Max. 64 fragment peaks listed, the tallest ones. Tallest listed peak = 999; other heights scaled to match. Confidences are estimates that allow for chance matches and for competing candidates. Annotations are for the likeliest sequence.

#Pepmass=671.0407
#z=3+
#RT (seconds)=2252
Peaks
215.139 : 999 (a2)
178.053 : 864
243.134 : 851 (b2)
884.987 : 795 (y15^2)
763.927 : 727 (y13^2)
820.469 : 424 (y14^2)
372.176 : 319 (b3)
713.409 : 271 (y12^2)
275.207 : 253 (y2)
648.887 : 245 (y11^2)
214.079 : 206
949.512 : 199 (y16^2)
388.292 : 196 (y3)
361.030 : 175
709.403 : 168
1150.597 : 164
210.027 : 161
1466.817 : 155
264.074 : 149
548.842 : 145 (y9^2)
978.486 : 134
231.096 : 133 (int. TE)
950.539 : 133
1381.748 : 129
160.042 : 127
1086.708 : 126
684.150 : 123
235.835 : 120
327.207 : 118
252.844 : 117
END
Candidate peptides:
#1 LEELTEAEPDRVQIIKK, probability 0.99
Mods: none; Theoretical neutral mass: 2010.0997 Da; Cleavages seen: 9 of 16; From protein: fumarate reductase (NADH) (ASPBRDRAFT_43079, A0A1L9UJ02)

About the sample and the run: Sample: Aspergillus brasiliensis CBS 101740. Recorded for this sample: strain: CBS 101740; material: conidia; treatment: untreated control; dose: 0 J/cm2. The proteins had been digested by trypsin. Instrument | Q Exactive HF.